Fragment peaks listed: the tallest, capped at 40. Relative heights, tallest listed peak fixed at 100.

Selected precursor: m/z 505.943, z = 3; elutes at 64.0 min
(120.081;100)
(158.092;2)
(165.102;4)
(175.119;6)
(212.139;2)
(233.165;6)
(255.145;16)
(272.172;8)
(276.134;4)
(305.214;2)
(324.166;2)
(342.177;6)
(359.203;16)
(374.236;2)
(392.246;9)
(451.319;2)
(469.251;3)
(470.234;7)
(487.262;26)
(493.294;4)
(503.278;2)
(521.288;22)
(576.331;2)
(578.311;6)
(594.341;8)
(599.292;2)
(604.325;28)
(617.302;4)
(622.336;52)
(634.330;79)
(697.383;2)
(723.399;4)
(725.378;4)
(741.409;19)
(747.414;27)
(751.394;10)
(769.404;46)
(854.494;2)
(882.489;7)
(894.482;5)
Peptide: (+304.21)-SETFIFQSPR
Estimated probability: 99%
PTMs: a TMTpro tag on the N-terminus
Theoretical neutral mass: 1514.8054 Da
Intensity explained: 94%
Protein match: AP complex subunit sigma (Ap3s1, B2RZ62)
Organism: Rattus norvegicus
Neutral mass: 1514.807 Da
Order not fixed by the main ion series: none
Identified fragments: Imm-F 120.08; y_1-NH3 158.09; y_1 175.12; y_2-NH3 255.15; y_2 272.17; internal FQ 276.13; intact tag 305.21; y_3-NH3 342.18; y_3 359.20; b_1 392.25; y_4-H2O 469.25; y_4-NH3 470.23; y_4 487.26; a_2 493.29; b_2-H2O 503.28; b_2 521.29; a_3 594.34; b_3-H2O 604.33; y_5-NH3 617.30; b_3 622.34; y_5 634.33; a_4 741.41; y_6 747.41; b_4-H2O 751.39; b_4 769.40; a_5 854.49; b_5 882.49; y_7 894.48

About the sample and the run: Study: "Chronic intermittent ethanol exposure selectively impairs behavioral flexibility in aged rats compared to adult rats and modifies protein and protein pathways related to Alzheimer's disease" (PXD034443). Organism(s): Rattus norvegicus. Experimental condition: material: hippocampus; time: aged (70 weeks old at start); tmt mix: ethanol gavage and water gavage rats; fraction: 17. The protein sample was treated with trypsin for digestion. Data acquired on Q Exactive HF.